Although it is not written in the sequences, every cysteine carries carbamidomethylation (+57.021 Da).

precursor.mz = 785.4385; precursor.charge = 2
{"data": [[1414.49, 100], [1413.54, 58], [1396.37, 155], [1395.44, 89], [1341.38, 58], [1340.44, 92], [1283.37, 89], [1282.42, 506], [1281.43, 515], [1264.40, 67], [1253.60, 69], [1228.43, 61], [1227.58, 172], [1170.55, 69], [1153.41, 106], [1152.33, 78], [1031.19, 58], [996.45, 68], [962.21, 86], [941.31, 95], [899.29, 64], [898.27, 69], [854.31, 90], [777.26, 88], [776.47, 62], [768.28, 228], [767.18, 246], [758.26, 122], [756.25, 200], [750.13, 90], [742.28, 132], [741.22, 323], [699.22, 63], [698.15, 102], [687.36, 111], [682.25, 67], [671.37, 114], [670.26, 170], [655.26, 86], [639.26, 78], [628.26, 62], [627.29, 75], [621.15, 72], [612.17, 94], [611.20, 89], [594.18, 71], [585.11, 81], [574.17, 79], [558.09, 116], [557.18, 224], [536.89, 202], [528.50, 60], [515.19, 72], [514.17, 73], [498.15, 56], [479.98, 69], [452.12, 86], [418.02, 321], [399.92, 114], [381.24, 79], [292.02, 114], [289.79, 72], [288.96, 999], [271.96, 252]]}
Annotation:
271.96: y_2-NH3
288.96: y_2
399.92: y_3-H2O
418.02: y_3
498.15: b_5
536.89: y_9^2+
557.18: y_4-NH3
574.17: y_4
612.17: b_6
670.26: y_5-NH3 or y_12-H2O^2+
682.25: b_7-NH3
687.36: y_5
741.22: y_6-NH3
742.28: y_6-NH3 13C
758.26: y_6
776.47: parent-H2O^2+
854.31: y_7-NH3
941.31: y_8-NH3
996.45: b_10
1152.33: b_11
1170.55: y_10-NH3
1253.60: a_12
1264.40: b_12-NH3
1281.43: b_12
1282.42: b_12 13C
1395.44: b_13
Match: LVLGDNSLAIRENR (99%)
Mods: none | Precursor error: -0.6 ppm | Source protein: Aspartate aminotransferase, cytoplasmic (Got1, P05201) | Residues: 87-100 | Species: Mus musculus

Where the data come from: Species sampled: Mus musculus. Digestion was done with trypsin. Spectra from LTQ Orbitrap Velos. Fragments were measured at unit resolution, so match them within 0.5 m/z.